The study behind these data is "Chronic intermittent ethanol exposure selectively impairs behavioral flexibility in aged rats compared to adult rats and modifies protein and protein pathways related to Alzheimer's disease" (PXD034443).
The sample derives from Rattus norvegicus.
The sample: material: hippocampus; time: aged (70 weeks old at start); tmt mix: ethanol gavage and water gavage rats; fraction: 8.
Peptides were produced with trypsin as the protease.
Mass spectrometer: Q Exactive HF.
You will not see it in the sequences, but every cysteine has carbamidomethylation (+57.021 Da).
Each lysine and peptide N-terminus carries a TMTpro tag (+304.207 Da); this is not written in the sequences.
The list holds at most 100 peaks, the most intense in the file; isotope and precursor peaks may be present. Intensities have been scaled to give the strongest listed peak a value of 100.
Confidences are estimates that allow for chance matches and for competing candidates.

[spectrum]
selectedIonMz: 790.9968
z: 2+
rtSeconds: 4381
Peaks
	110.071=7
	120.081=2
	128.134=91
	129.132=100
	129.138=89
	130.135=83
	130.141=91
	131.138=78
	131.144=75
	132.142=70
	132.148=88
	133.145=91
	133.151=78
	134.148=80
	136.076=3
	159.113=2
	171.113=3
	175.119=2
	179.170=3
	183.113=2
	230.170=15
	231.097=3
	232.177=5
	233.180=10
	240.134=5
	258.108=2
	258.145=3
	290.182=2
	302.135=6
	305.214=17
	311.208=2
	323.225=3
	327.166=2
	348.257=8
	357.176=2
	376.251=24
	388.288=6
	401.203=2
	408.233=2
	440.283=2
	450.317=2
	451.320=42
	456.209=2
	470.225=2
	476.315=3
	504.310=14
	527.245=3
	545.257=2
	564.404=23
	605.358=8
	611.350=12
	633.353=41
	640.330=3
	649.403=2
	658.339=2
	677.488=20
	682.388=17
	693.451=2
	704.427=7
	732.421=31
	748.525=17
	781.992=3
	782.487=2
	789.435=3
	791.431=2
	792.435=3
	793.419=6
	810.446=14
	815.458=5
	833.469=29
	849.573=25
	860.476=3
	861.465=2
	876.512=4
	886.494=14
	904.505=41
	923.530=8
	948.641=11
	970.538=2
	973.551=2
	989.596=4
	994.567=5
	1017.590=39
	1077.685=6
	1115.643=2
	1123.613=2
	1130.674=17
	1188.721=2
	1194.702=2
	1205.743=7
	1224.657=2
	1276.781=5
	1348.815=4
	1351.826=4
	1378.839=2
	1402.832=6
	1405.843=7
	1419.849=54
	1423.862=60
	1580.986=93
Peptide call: AQEVTALLK (0.99)
Modifications: only the fixed ones
Monoisotopic mass: 1579.9794 Da
Mass error: -0.2 ppm
Explained intensity: 82%
Bond coverage: 8 of 8
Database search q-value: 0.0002
Observed mass: 1579.979 Da
Explained peaks: 451.320 [y1], 564.404 [y2], 677.488 [y3], 748.525 [y4], 849.573 [y5], 948.641 [y6], 1077.685 [y7], 1205.743 [y8], 376.251 [b1], 504.310 [b2], 633.353 [b3], 732.421 [b4], 833.469 [b5], 904.505 [b6], 1017.590 [b7], 1130.674 [b8], 1188.721 [y8-NH3], 815.458 [b5-H2O], 886.494 [b6-H2O], 348.257 [a1], 476.315 [a2], 605.358 [a3], 704.427 [a4], 876.512 [a6], 989.596 [a7], 781.992 [precursor-H2O^2], 1580.986 [precursor], 258.108 [int QE], 357.176 [int QEV], 401.203 [int EVTA], 305.214 [cleaved tag], 128.134 [reporter ion], 129.132 [reporter ion], 129.138 [reporter ion], 130.135 [reporter ion], 130.141 [reporter ion], 131.138 [reporter ion], 131.144 [reporter ion], 132.142 [reporter ion], 132.148 [reporter ion], 133.145 [reporter ion], 133.151 [reporter ion], 134.148 [reporter ion], 782.487 [precursor-H2O^2 13C]